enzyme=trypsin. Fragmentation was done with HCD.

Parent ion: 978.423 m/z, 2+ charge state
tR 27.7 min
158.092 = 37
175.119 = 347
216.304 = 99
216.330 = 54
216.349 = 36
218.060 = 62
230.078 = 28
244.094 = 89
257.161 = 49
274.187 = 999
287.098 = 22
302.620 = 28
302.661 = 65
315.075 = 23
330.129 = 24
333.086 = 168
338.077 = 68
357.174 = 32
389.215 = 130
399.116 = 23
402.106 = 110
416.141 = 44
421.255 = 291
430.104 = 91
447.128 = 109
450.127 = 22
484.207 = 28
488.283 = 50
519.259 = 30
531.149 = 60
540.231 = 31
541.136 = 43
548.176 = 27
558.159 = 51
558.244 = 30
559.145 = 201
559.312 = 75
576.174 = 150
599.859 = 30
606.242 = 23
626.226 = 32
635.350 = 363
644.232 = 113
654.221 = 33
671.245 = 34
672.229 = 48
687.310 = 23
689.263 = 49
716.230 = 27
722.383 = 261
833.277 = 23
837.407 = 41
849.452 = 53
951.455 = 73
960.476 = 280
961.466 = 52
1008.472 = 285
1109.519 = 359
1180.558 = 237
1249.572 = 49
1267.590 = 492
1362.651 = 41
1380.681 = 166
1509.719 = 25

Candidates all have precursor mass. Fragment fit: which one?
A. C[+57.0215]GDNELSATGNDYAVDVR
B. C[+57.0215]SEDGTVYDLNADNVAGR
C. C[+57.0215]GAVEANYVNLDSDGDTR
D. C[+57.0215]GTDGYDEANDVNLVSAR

Choice A, C[+57.0215]GDNELSATGNDYAVDVR. Matched b and y ion counts: 19 for A, 1 for B, 2 for C and 3 for D.

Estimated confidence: almost certain
Annotation: 158.092 [y1-NH3], 175.119 [y1], 218.060 [b2], 230.078 [int DN], 244.094 [int NE], 257.161 [y2-NH3], 274.187 [y2], 287.098 [int GDN], 315.075 [b3-H2O], 333.086 [b3], 357.174 [int NEL], 389.215 [y3], 416.141 [int GDNE], 430.104 [b4-NH3], 447.128 [b4], 488.283 [y4], 548.176 [a5], 558.159 [b5-H2O], 559.145 [b5-NH3], 559.312 [y5], 576.174 [b5], 671.245 [b6-H2O], 672.229 [b6-NH3], 689.263 [b6], 722.383 [y6], 837.407 [y7], 951.455 [y8], 1008.472 [y9], 1109.519 [y10], 1180.558 [y11], 1249.572 [y12-H2O], 1267.590 [y12], 1362.651 [y13-H2O], 1380.681 [y13], 1509.719 [y14]